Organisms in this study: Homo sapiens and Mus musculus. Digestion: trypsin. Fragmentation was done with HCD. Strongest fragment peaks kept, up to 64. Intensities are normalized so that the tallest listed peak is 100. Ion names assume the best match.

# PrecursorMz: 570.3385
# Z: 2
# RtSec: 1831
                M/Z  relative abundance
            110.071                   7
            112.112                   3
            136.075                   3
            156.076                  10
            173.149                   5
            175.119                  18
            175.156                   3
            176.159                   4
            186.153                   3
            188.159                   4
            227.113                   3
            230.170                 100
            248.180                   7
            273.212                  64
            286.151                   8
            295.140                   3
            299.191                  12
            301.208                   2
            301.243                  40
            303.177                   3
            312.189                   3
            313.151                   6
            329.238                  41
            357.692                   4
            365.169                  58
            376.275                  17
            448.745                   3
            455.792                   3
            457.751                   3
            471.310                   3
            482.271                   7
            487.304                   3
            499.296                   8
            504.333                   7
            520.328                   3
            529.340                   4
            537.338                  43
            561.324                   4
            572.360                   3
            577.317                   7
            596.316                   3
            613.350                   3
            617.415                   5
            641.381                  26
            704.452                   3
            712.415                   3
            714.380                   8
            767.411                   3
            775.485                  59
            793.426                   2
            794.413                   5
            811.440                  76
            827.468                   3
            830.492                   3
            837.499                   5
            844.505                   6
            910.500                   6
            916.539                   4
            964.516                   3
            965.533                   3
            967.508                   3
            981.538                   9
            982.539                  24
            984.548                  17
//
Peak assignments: y1 +R (175.119); y2 +Q (303.177); y4 +PV (499.296); y5 +N (613.350); y6 +T (714.380); y6++ (357.692); y7 +P (811.440); b1 +[+229.1629]-V (329.238); b4 +PTN (641.381); b6 +PV (837.499); y2-NH3 (286.151); y4-NH3 (482.271); y5-NH3 (596.316); y7-H2O (793.426); y7-NH3 (794.413); a1 (301.243); int(PTN-H2O) (295.140); int(PTN) (313.151); intact tag (230.170)
ID: [+229.1629]-VPTNPVQR 0.99
Modified residues: a TMT 6/10/11-plex tag on the N-terminus; Molecular formula: C47[13C]4H87N14[15N]O14; Share of listed intensity explained: 45%; Backbone bonds with an ion: 6 of 7; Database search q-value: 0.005; Source protein: Pseudouridylate synthase RPUSD4, mitochondrial (Rpusd4, Q9CWX4); Protein positions: 64-71; Protein's organism: Mus musculus